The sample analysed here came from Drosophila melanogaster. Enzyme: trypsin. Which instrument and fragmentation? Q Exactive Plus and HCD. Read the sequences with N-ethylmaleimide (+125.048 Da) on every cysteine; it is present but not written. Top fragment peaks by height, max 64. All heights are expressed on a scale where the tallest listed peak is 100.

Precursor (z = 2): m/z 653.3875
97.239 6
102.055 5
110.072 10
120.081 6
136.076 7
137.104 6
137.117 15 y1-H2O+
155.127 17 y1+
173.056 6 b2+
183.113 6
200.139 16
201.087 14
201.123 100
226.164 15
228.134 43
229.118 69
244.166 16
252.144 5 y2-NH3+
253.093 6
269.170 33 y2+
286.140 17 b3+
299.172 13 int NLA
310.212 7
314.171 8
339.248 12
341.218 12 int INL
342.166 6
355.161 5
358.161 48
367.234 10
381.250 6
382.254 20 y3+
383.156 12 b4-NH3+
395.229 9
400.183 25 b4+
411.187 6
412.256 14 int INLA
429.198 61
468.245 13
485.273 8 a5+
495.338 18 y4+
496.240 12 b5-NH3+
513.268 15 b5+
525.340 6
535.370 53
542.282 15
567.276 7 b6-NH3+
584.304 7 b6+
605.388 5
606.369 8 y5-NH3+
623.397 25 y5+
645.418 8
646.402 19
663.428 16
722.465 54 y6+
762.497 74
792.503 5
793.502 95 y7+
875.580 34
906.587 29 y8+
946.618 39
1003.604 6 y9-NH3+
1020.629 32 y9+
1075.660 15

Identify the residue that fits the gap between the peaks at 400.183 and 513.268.
The observed gap, 113.085, agrees with the residue mass of leucine or isoleucine (L/I), 113.084.

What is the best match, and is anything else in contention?
GDINLAVQLLNK(+8.01)
Confidence: almost certain
Could also be: none

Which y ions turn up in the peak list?
y1, y2, y3, y4, y5, y6, y7, y8 and y9.

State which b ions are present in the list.
b2, b3, b4, b5 and b6.